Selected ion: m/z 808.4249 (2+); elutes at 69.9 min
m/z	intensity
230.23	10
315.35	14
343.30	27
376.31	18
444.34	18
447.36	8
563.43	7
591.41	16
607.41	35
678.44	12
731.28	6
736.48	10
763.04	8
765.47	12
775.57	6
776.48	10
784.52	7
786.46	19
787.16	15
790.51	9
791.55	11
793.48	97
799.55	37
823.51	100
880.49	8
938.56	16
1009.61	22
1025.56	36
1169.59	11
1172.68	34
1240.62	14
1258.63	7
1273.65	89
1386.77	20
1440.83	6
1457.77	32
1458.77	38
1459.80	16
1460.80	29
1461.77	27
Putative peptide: [+229.1629]-ITFSDSEC[+57.0215]AK[+229.1629] [confident]
Formula: C64[13C]8H116N14[15N]2O23S | Calculated monoisotopic mass: 1614.8329 Da | Precursor mass error: +1.4 ppm | Explained intensity: 72% | Bond coverage: 9 of 9 | Precursor neutral mass: 1614.835 Da | Termini: one end was not made by the enzyme
What each peak is: 315.35 = a1+, 343.30 = b1+, 376.31 = y1+, 444.34 = b2+, 447.36 = y2+, 563.43 = a3+, 591.41 = b3+, 607.41 = y3+, 678.44 = b4+, 736.48 = y4+, 765.47 = a5+, 775.57 = b5-H2O+, 776.48 = b5-NH3+, 793.48 = b5+, 799.55 = parent-H2O++, 823.51 = y5+, 880.49 = b6+, 938.56 = y6+, 1009.61 = b7+, 1025.56 = y7+, 1169.59 = b8+, 1172.68 = y8+, 1240.62 = b9+, 1273.65 = y9+

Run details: The sample was sourced from Homo sapiens. Sample conditions: run type: fraction series; strain: Jurkat; material: cells; health: T-cell acute lymphoblastic leukemia cell line; time: 4 hours; tmt channels: vehicle (DMSO) x3, ALV1 1 µM, ALV2 1 µM; fraction: 8. Cleavage enzyme: trypsin. Measured on Orbitrap Fusion Lumos (CID). Fragment masses are of low resolution, good to about 0.5 m/z.